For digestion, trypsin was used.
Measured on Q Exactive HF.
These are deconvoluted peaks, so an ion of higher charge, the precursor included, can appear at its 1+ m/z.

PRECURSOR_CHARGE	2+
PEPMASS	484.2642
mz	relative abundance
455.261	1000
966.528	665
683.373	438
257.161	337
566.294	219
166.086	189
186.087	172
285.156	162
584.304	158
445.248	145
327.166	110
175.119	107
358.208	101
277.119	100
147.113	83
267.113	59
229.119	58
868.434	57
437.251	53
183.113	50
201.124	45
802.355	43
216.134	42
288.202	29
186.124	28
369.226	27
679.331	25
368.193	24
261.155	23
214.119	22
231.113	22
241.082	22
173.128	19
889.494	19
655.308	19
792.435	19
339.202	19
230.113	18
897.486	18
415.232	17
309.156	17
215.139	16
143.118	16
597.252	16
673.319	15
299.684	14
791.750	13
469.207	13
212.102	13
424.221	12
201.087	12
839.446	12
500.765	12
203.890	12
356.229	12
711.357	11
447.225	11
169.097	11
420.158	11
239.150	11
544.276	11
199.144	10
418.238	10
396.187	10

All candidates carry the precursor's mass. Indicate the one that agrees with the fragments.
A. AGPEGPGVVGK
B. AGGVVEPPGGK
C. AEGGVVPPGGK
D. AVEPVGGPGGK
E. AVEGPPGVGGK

B, that is, AGGVVEPPGGK. Matched b and y fragment ions: 2 for A, 8 for B, 5 for C, 4 for D and 2 for E.

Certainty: 99%
What each peak is: {"147.113": "y1", "186.087": "b3", "186.124": "y2-H2O", "199.144": "internal VV", "201.124": "internal VE-CO", "212.102": "internal PGG", "214.119": "internal GGV", "229.119": "internal VE", "257.161": "a4", "261.155": "y3", "285.156": "b4", "309.156": "internal PPGG", "358.208": "y4", "455.261": "y5", "566.294": "y6-H2O", "584.304": "y6", "683.373": "y7"}